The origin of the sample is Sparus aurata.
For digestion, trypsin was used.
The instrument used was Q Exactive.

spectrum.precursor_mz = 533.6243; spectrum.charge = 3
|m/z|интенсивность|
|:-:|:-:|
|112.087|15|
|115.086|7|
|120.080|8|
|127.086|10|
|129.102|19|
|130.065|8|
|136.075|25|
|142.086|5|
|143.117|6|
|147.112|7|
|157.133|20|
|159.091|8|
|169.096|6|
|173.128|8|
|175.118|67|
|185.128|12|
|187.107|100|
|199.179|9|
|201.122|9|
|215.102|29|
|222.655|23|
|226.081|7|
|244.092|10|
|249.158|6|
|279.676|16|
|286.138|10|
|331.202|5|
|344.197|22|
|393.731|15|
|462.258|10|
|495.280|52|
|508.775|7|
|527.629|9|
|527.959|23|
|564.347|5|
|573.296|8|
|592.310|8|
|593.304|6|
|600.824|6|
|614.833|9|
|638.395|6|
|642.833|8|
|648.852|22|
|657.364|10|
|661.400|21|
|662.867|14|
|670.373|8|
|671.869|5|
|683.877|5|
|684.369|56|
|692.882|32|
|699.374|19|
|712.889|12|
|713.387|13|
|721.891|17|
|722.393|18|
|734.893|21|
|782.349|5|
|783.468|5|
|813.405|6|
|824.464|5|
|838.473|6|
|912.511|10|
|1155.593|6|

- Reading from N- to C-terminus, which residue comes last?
  Arginine, R.

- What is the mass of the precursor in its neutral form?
  In daltons, 1597.851, from (m/z − 1.00728) × 3.

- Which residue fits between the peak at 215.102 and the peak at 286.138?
  Difference 71.036, in line with alanine (A) (residue mass 71.037).

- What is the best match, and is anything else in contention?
  DVALEREVENLRR
Chance of being right: 99%

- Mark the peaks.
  {"Imm-R-NH3": 112.087, "internal AL-CO": 157.133, "y1": 175.118, "internal AL": 185.128, "a2": 187.107, "b2": 215.102, "y3(2+)": 222.655, "internal EN-H2O": 226.081, "internal EN": 244.092, "y4(2+)": 279.676, "b3": 286.138, "y5(2+)": 344.197, "y6(2+)": 393.731, "y11(3+)": 462.258, "y12(3+)": 495.280, "y9-NH3(2+)": 592.310, "y9(2+)": 600.824, "y10-NH3(2+)": 648.852, "y10(2+)": 657.364, "y11-H2O(2+)": 683.877, "b6": 684.369, "y11(2+)": 692.882, "b7": 813.405}